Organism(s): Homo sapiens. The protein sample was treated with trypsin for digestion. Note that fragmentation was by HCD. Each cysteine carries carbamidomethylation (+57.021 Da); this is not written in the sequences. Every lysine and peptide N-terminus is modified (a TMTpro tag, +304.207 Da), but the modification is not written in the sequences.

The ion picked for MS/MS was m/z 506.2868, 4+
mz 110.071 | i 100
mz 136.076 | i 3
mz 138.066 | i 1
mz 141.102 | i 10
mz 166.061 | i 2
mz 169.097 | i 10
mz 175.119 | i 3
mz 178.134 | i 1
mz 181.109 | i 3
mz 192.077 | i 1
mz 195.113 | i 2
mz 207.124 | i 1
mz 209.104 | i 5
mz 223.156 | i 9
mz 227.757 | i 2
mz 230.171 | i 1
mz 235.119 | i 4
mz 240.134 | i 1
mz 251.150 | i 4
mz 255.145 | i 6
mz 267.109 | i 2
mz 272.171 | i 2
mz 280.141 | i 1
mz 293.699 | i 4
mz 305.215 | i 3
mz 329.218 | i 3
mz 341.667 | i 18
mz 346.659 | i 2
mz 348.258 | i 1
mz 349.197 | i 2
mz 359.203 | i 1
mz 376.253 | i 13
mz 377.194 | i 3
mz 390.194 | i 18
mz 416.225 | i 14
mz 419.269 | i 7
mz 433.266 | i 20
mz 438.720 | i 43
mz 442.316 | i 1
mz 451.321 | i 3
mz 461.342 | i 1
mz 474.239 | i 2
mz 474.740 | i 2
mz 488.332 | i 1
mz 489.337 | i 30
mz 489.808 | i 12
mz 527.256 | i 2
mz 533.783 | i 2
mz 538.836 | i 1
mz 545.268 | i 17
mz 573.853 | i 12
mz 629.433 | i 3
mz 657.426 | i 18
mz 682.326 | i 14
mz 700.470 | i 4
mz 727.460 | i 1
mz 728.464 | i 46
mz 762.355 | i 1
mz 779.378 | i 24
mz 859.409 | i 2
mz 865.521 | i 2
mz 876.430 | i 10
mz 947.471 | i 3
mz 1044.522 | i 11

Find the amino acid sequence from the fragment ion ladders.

A precursor at m/z 506.2868 with charge 4+ means a neutral mass of 2021.118 Da.

We read the y series from the C-terminus, starting from water plus a proton (19.018):
y1 175.119: +156.101 = R
y2 272.171: +97.052 = P
y3 359.203: +87.032 = S
y4 416.225: +57.022 = G
y5 545.268: +129.043 = E
y6 682.326: +137.058 = H
y7 779.378: +97.052 = P
y8 876.430: +97.052 = P
y9 947.471: +71.041 = A
y10 1044.522: +97.051 = P
Taking the last y ion from MH+ leaves 977.60 = residues not identified by this step

b ladder (N-terminus first), start = proton (1.007):
b1 376.253: +375.246 = A with the terminal +304.21
b2 489.337: +113.084 = L/I
b4 657.426: +168.089 = a gap, perhaps A + P
b5 728.464: +71.038 = A
b6 865.521: +137.057 = H

The complement of y 1044.522 lies 113.09 from b 865.521: L/I

What the steps support is AL(168.089 Da)AHLPAPPHEGSPR; they leave the rest open. Mass does not tell L from I, so L stands for either.

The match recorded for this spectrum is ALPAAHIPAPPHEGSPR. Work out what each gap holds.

The gap of 168.089 is PA, calculated 168.090.
Its calculated mass is 2021.113 Da, and the precursor gives 2021.118.

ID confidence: confident
Fragment matches: 175.119 is y1+, 272.171 is y2+, 359.203 is y3+, 416.225 is y4+, 545.268 is y5+, 682.326 is y6+, 341.667 is y6++, 779.378 is y7+, 390.194 is y7++, 876.430 is y8+, 438.720 is y8++, 947.471 is y9+, 474.239 is y9++, 1044.522 is y10+, 376.253 is b1+, 489.337 is b2+, 657.426 is b4+, 728.464 is b5+, 865.521 is b6+, 433.266 is b6++, 489.808 is b7++, 573.853 is b9++, 255.145 is y2-NH3+, 527.256 is y5-H2O+, 762.355 is y7-NH3+, 859.409 is y8-NH3+, 348.258 is a1+, 461.342 is a2+, 629.433 is a4+, 700.470 is a5+, 141.102 is internal-PA-CO, 169.097 is internal-PA, 181.109 is internal-AH-CO, 195.113 is internal-PP, 207.124 is internal-PH-CO, 209.104 is internal-AH, 223.156 is internal-HI-CO, 235.119 is internal-PH, 240.134 is internal-PAA, 251.150 is internal-HI, 267.109 is internal-HE, 280.141 is internal-AAH, 377.194 is internal-PAAH, 110.071 is H immonium, 305.215 is whole tag, 474.740 is y9++ 13C